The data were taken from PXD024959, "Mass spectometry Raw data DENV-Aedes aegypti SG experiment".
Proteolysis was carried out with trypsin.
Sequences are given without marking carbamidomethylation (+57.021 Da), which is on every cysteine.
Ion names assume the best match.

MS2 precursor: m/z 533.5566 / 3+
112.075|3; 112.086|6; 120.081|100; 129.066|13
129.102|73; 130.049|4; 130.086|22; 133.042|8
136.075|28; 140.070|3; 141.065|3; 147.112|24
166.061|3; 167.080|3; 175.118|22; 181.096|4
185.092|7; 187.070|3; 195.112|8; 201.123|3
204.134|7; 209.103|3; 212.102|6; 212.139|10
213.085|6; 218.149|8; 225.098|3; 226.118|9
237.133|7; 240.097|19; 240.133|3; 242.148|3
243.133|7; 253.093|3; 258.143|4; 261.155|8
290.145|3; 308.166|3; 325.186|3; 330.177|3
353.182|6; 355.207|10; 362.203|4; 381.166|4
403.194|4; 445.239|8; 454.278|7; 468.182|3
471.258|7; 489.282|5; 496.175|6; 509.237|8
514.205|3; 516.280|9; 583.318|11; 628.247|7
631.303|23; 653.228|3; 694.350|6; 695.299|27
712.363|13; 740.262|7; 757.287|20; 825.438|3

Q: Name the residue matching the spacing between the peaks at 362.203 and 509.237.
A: Subtraction gives 147.034, which matches the residue mass of methionine (M) with oxidation (147.035).

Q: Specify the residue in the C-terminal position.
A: K, lysine.

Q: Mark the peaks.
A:
| m/z | ion |
|---|---|
| 120.081 | imm. F |
| 129.102 | y1-H2O |
| 130.086 | y1-NH3 |
| 147.112 | y1 |
| 261.155 | y2 |
| 362.203 | y3 |
| 381.166 | b3-H2O |
| 445.239 | y4-CH4SO |
| 496.175 | int HDNE |
| 509.237 | y4 |
| 514.205 | b4 |
| 628.247 | b5 |
| 631.303 | y6-CH4SO |
| 695.299 | y6 |
| 740.262 | b6-NH3 |
| 757.287 | b6 |

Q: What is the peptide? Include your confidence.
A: NFHDNEFGEM(+15.99)TNK, probability 0.99

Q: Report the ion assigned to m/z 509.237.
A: The ion observed at m/z 509.237 is y4. It represents the last 4 residues (MTNK), charge 1+.

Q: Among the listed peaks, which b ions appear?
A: b4, b5 and b6.